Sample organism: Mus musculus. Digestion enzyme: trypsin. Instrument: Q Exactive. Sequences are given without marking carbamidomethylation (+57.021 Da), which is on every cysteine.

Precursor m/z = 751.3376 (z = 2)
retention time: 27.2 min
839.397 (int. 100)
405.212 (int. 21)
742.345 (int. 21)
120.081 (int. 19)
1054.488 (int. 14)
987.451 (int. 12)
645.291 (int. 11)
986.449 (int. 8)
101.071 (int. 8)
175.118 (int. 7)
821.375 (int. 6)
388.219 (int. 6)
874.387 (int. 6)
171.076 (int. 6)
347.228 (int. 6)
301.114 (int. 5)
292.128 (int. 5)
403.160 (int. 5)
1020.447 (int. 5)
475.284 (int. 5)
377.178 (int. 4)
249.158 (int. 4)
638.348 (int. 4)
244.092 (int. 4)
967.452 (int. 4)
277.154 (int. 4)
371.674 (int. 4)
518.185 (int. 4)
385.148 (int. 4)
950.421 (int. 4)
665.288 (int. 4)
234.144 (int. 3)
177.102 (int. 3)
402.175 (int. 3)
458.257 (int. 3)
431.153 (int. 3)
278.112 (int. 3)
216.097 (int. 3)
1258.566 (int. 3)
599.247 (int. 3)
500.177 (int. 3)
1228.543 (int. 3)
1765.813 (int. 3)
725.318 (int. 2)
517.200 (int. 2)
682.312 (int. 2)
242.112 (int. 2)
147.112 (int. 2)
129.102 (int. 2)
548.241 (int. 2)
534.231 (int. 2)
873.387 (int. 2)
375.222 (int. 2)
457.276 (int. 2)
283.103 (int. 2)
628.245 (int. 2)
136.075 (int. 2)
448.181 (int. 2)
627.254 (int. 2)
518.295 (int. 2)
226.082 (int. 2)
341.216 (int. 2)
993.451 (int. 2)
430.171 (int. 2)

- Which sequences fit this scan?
  QDGFSQPPPGNSDR [99%]

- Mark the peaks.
  * 101.071 = a1
* 120.081 = imm. F
* 175.118 = y1
* 216.097 = a2
* 226.082 = b2-H2O
* 244.092 = b2
* 283.103 = b3-H2O
* 292.128 = int GFS
* 301.114 = b3
* 371.674 = y7^2
* 377.178 = y3
* 430.171 = b4-H2O
* 431.153 = b4-NH3
* 448.181 = b4
* 517.200 = b5-H2O
* 518.185 = b5-NH3
* 548.241 = y5
* 645.291 = y6
* 725.318 = y7-NH3
* 742.345 = y7
* 839.397 = y8
* 950.421 = y9-NH3
* 967.452 = y9
* 1054.488 = y10
* 1258.566 = y12

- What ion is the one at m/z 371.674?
  The identity of the m/z 371.674 peak is y7^2: the last 7 residues (PPGNSDR), charge 2+.

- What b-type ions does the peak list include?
  b2, b3 and b4.